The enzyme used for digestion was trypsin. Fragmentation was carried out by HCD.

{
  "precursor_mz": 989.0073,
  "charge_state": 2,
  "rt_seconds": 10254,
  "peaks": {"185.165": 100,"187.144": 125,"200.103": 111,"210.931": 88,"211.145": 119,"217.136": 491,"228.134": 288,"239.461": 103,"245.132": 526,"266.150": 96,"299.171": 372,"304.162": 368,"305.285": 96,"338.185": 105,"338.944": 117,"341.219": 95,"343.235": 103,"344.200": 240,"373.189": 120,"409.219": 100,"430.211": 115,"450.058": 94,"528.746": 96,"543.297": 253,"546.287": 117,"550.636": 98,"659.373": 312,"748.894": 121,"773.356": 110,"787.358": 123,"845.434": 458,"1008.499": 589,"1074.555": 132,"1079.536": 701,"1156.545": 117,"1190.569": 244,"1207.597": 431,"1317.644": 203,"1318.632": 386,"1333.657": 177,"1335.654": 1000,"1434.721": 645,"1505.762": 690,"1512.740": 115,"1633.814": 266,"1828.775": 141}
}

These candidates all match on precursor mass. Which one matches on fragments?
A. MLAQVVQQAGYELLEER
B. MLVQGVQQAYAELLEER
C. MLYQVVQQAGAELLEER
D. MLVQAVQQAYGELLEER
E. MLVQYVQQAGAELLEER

Chosen: D (MLVQAVQQAYGELLEER).

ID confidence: 0.99
Annotated peaks:
200.103 internal-QA
217.136 a2
228.134 internal-VQ
245.132 b2
299.171 internal-VQA
304.162 y2
341.219 internal-LVQ
344.200 b3
543.297 b5
546.287 y4
659.373 y5
845.434 y7
1008.499 y8
1079.536 y9
1190.569 y10-17
1207.597 y10
1317.644 y11-18
1318.632 b12
1335.654 y11
1434.721 y12
1505.762 y13
1633.814 y14